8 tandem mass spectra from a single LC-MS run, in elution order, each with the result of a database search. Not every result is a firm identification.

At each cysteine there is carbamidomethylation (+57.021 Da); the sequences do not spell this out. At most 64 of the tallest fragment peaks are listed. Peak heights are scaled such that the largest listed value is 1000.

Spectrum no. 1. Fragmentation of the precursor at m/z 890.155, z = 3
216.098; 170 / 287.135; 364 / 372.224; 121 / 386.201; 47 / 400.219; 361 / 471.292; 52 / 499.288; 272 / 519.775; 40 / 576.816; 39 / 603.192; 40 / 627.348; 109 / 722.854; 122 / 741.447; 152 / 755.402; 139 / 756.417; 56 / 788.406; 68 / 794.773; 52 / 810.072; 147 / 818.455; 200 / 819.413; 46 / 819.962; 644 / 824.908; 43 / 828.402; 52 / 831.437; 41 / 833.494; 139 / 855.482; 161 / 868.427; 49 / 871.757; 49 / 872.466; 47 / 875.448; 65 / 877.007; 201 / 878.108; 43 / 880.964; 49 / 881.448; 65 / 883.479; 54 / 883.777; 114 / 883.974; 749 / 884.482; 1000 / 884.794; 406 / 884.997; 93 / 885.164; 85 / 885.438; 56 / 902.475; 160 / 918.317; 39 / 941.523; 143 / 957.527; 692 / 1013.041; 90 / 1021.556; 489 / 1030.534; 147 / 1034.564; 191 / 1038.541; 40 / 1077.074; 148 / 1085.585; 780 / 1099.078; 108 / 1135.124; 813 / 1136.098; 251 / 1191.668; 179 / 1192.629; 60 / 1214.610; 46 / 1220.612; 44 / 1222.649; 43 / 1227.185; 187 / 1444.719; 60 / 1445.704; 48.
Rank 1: SQAIVQQFGAPGGLGETLQQKLLER
Probability correct: 0.90
Next best: none in contention
Order taken from the database: S1-Q2, P11-R25
Interpreted peaks: 216.098 is b2; 287.135 is b3; 372.224 is a4; 400.219 is b4; 471.292 is a5; 499.288 is b5; 627.348 is b6; 755.402 is b7; 794.773 is y22^3+; 818.455 is y23^3+; 819.962 is y15^2+; 855.482 is y16^2+; 884.482 is prec-17^3+; 902.475 is b8; 957.527 is y18^2+; 1013.041 is y19-17^2+; 1021.556 is y19^2+; 1030.534 is b10; 1077.074 is y20-17^2+; 1085.585 is y20^2+; 1135.124 is y21^2+; 1191.668 is y22^2+; 1227.185 is y23^2+

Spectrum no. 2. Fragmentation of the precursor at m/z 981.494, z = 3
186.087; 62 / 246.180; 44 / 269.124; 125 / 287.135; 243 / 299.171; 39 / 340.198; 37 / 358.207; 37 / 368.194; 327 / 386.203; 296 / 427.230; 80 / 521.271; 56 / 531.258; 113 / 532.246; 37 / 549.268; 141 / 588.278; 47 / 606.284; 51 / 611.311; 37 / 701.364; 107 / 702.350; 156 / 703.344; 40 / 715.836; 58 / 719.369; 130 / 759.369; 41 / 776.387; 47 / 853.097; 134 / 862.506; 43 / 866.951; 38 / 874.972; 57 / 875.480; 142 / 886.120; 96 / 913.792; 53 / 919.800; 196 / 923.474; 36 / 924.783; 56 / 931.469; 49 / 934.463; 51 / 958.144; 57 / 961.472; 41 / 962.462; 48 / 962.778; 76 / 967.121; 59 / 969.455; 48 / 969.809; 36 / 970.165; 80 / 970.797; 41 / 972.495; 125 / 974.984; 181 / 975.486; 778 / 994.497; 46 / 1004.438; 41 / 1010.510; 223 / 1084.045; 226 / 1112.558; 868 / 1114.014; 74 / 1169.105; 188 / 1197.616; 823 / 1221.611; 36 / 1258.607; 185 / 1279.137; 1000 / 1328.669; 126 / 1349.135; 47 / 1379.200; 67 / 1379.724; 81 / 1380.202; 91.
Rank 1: ANTVYGLGFASEQHLTQFAEKFQEVK
Probability correct: 0.90
Next best: none in contention
Order taken from the database: A1-N2, Q13-E24, V25-K26
Interpreted peaks: 186.087 is b2; 246.180 is y2; 269.124 is b3-18; 287.135 is b3; 358.207 is a4; 368.194 is b4-18; 386.203 is b4; 521.271 is a5; 531.258 is b5-18; 532.246 is b5-17; 549.268 is b5; 588.278 is b6-18; 606.284 is b6; 701.364 is b7-18; 702.350 is b7-17; 719.369 is b7; 759.369 is b8-17; 776.387 is b8; 866.951 is y14^2+; 886.120 is y23^3+; 919.800 is y24^3+; 923.474 is b9; 931.469 is y15^2+; 974.984 is y16^2+; 975.486 is prec-18^3+; 994.497 is b10; 1010.510 is y17^2+; 1084.045 is y18^2+; 1112.558 is y19^2+; 1169.105 is y20^2+; 1197.616 is y21^2+; 1279.137 is y22^2+; 1328.669 is y23^2+; 1349.135 is b24^2+; 1379.200 is y24^2+

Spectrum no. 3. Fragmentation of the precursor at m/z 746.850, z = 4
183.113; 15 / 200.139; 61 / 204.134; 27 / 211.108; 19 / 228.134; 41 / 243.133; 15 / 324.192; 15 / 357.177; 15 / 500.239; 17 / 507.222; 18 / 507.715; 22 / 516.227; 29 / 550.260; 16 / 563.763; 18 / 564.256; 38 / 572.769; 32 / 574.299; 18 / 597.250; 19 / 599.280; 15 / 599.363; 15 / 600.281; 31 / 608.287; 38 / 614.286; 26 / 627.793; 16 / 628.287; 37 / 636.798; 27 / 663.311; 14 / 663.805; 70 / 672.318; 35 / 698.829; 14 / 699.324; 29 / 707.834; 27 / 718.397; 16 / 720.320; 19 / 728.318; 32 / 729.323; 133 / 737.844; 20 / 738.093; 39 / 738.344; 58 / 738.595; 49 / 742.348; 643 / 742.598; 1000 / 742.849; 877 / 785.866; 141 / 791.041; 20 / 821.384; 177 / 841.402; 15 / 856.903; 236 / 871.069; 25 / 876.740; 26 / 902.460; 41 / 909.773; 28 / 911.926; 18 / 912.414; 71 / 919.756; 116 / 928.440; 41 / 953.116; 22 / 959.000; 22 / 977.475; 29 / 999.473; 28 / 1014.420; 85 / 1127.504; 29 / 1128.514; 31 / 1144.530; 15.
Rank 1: QVEQEKCEIQAALEEAEASLEHEEGK
Probability correct: 0.99
Next best: none in contention
Order taken from the database: Q1-V2, Q4-E5, K6-E8, H22-E24, G25-K26
Interpreted peaks: 200.139 is a2; 204.134 is y2; 211.108 is b2-17; 228.134 is b2; 243.133 is int. EI; 357.177 is b3; 500.239 is y9^2+; 507.222 is b8-18^2+; 507.715 is b8-17^2+; 516.227 is b8^2+; 563.763 is b9-18^2+; 564.256 is b9-17^2+; 572.769 is b9^2+; 597.250 is b5-17; 599.280 is y5; 600.281 is y11^2+; 627.793 is b10-18^2+; 628.287 is b10-17^2+; 636.798 is b10^2+; 663.311 is b11-18^2+; 663.805 is b11-17^2+; 672.318 is b11^2+; 698.829 is b12-18^2+; 699.324 is b12-17^2+; 707.834 is b12^2+; 720.320 is y13-18^2+; 728.318 is y6; 729.323 is y13^2+; 742.348 is prec-18^4+; 742.598 is prec-17^4+; 742.849 is prec-17^4+ 13C; 785.866 is y14^2+; 791.041 is y21^3+; 821.384 is y15^2+; 841.402 is y7; 856.903 is y16^2+; 876.740 is y23^3+; 911.926 is y17-18^2+; 912.414 is y17-17^2+; 919.756 is y24^3+; 928.440 is y8; 977.475 is y18^2+; 999.473 is y9; 1014.420 is b8-17; 1127.504 is b9-17; 1128.514 is y10; 1144.530 is b9

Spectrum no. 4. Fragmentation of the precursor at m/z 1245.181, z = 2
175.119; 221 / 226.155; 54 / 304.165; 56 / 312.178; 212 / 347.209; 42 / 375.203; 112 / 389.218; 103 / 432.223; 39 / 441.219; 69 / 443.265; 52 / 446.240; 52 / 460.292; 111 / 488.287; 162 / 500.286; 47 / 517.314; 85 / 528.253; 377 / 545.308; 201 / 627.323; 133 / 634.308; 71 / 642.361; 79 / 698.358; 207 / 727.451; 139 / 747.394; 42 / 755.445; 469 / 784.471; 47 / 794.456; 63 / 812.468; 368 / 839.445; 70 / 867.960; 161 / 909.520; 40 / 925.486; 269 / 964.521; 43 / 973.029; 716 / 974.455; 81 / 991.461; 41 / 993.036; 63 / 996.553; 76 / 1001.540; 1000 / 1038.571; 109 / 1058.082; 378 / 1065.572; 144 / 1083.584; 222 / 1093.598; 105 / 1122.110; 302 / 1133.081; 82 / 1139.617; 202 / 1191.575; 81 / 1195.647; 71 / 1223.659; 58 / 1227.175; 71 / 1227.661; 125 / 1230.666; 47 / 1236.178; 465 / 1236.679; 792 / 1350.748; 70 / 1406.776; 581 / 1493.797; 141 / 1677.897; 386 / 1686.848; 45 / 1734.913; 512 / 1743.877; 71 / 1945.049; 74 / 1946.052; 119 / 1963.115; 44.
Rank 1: VFGALGPIGPSSPGLTLGGLAVSEHR
Probability correct: 0.99
Next best: none in contention
Order taken from the database: P13-L15, G18-L20
Interpreted peaks: 175.119 is y1; 304.165 is b3; 312.178 is y2; 347.209 is a4; 375.203 is b4; 389.218 is int. FGAL; 441.219 is y3; 460.292 is a5; 488.287 is b5; 517.314 is a6; 528.253 is y4; 545.308 is b6; 627.323 is y5; 642.361 is b7; 698.358 is y6; 727.451 is a8; 755.445 is b8; 784.471 is a9; 794.456 is b9-18; 812.468 is b9; 839.445 is y17^2+; 867.960 is y18^2+; 909.520 is b10; 925.486 is y9; 964.521 is y20-17^2+; 973.029 is y20^2+; 993.036 is y21-17^2+; 996.553 is b11; 1001.540 is y21^2+; 1038.571 is y10; 1058.082 is y22^2+; 1065.572 is b12-18; 1083.584 is b12; 1093.598 is y23^2+; 1122.110 is y24^2+; 1139.617 is y11; 1195.647 is y25^2+; 1236.178 is prec-18^2+; 1236.679 is prec-18^2+ 13C; 1350.748 is b15; 1406.776 is y14; 1493.797 is y15; 1677.897 is y17; 1734.913 is y18; 1945.049 is y20; 1946.052 is y20 13C

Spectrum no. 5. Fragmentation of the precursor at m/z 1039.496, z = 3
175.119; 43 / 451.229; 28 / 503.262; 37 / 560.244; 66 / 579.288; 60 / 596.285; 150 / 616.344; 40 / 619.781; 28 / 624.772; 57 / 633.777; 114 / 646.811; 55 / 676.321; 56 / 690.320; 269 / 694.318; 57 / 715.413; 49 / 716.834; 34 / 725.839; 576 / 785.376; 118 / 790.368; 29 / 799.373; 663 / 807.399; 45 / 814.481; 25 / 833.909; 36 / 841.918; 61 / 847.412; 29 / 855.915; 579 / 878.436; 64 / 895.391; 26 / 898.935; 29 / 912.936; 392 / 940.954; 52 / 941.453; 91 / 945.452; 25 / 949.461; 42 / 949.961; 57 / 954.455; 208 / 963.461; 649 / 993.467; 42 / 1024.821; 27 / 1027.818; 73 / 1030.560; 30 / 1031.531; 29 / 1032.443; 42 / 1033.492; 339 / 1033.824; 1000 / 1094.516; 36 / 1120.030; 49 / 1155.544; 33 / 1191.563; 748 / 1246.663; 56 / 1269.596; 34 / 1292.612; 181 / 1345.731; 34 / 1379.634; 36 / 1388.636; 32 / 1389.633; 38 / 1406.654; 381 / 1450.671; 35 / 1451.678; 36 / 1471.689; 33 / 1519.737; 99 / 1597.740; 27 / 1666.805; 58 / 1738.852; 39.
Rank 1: GIEHQDSQHSFLAFLNTPTDALDQFER
Probability correct: 0.99
Next best: none in contention
Order taken from the database: G1-Q8, F25-E26
Interpreted peaks: 175.119 is y1; 451.229 is y3; 560.244 is b10^2+; 579.288 is y4; 596.285 is y10^2+; 624.772 is b11-18^2+; 633.777 is b11^2+; 646.811 is y11^2+; 690.320 is b12^2+; 694.318 is y5; 716.834 is b13-18^2+; 725.839 is b13^2+; 790.368 is y6-17; 799.373 is b14^2+; 807.399 is y6; 833.909 is y14^2+; 855.915 is b15^2+; 878.436 is y7; 895.391 is b8; 912.936 is b16^2+; 954.455 is b17-18^2+; 963.461 is b17^2+; 993.467 is y8; 1032.443 is b9; 1033.492 is prec-18^3+; 1033.824 is prec-17^3+; 1094.516 is y9; 1120.030 is b20^2+; 1155.544 is b21^2+; 1191.563 is y10; 1269.596 is b23^2+; 1292.612 is y11; 1379.634 is b12; 1388.636 is y12-18; 1389.633 is y12-17; 1406.654 is y12; 1450.671 is b13; 1451.678 is b13 13C; 1471.689 is b26^2+; 1519.737 is y13; 1597.740 is b14; 1666.805 is y14

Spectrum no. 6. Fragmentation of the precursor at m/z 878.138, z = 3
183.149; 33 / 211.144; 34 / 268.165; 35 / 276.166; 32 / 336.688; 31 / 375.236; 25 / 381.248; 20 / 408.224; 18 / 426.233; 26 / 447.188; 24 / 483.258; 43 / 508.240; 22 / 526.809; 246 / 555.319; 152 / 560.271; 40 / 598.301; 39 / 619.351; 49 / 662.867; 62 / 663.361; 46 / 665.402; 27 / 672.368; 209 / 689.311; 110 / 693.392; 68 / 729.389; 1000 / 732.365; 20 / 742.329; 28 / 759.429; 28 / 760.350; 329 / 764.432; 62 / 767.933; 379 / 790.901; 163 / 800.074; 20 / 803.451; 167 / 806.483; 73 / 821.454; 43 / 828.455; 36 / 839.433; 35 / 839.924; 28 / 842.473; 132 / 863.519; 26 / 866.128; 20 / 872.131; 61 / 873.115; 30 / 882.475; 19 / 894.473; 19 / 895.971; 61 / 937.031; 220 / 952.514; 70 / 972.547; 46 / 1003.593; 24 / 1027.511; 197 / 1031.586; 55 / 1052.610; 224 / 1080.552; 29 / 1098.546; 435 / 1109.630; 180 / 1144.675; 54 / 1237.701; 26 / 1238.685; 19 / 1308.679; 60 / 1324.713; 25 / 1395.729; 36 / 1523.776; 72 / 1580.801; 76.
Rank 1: YGPELEAPGLAPLSQGPLLGPEAVTR
Probability correct: 0.99
Next best: none in contention
Order taken from the database: Y1-E4, P8-L10, P12-L13, P17-L18, P21-A23, T25-R26
Interpreted peaks: 183.149 is int. PL-28; 211.144 is int. PL; 268.165 is int. PGL; 276.166 is y2; 336.688 is y6^2+; 375.236 is y3; 381.248 is int. GPLL; 426.233 is int. PLSQ; 447.188 is b4; 483.258 is int. PLSQG; 526.809 is y10^2+; 555.319 is y11^2+; 560.271 is b5; 619.351 is y12^2+; 662.867 is y13^2+; 672.368 is y6; 689.311 is b6; 729.389 is y7; 760.350 is b7; 767.933 is y15^2+; 803.451 is y16^2+; 842.473 is y8; 872.131 is prec-18^3+; 937.031 is y19^2+; 972.547 is y20^2+; 1027.511 is b10; 1052.610 is y10; 1098.546 is b11; 1109.630 is y11; 1308.679 is b13; 1324.713 is y13; 1523.776 is b15; 1580.801 is b16

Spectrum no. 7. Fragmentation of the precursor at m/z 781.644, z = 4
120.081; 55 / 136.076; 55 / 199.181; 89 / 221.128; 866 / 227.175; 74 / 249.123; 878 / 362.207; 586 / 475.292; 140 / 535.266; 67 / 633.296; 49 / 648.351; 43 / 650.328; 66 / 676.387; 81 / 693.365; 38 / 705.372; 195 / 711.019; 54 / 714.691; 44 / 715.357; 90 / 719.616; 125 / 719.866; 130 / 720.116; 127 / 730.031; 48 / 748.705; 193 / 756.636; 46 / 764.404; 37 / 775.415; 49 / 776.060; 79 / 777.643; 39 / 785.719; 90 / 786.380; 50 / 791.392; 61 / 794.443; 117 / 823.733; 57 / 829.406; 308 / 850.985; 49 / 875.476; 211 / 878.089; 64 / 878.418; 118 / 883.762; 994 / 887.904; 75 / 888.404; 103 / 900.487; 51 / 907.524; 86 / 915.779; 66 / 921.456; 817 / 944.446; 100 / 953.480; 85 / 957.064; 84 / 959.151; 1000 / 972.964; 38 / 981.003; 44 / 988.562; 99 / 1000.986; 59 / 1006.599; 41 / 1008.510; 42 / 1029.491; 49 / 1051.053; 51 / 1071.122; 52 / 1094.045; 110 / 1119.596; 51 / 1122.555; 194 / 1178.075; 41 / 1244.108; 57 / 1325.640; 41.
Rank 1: TFLLYNQGPEYHYLHQMLGLGLCLSR
Probability correct: 0.99
Next best: none in contention
Order taken from the database: T1-F2, P9-E10, Y11-Q16, G19-L20, C23-R26
Interpreted peaks: 120.081 is Imm-F; 136.076 is Imm-Y; 199.181 is int. LL-28; 221.128 is a2; 227.175 is int. LL; 249.123 is b2; 362.207 is b3; 475.292 is b4; 535.266 is y4; 648.351 is y5; 705.372 is y6; 719.616 is y24^4+; 719.866 is y24^4+ 13C; 720.116 is y24^4+ 13C2; 748.705 is y19^3+; 791.392 is y20^3+; 829.406 is y21^3+; 875.476 is y8; 883.762 is y22^3+; 921.456 is y23^3+; 959.151 is y24^3+; 981.003 is y16^2+; 988.562 is y9; 1094.045 is y18^2+; 1119.596 is y10; 1122.555 is y19^2+; 1178.075 is y20-17^2+

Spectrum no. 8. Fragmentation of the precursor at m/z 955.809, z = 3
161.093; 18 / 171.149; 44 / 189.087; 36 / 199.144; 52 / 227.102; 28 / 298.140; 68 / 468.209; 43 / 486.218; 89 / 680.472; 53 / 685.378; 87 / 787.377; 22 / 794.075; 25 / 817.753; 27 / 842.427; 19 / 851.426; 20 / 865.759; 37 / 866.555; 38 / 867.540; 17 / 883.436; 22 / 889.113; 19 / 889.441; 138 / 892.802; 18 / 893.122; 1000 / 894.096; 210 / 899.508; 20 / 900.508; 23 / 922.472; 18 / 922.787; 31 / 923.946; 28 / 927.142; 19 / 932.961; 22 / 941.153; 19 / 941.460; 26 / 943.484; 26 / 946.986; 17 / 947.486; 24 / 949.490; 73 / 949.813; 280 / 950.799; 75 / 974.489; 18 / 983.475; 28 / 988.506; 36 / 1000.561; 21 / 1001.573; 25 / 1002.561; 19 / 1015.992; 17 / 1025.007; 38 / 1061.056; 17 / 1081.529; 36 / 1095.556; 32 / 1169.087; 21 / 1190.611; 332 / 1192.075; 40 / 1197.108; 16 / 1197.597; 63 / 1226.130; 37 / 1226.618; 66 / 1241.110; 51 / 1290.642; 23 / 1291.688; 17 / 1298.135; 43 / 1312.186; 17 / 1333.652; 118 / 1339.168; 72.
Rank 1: STPEAPYASLTEIEHLVQSVCKSYR
Probability correct: 0.60
Next best: other 0.40
Interpreted peaks: 161.093 is a2; 189.087 is b2; 298.140 is int. PEA; 468.209 is b5-18; 486.218 is b5; 949.813 is prec-18^3+; 1025.007 is y17^2+; 1190.611 is y20^2+; 1226.130 is y21^2+; 1290.642 is y22^2+; 1339.168 is y23^2+

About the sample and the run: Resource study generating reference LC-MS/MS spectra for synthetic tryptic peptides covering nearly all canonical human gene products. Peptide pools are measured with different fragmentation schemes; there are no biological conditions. Sample details: run type: standard. Fragment ions were generated by HCD. Origin: chemical peptide synthesis.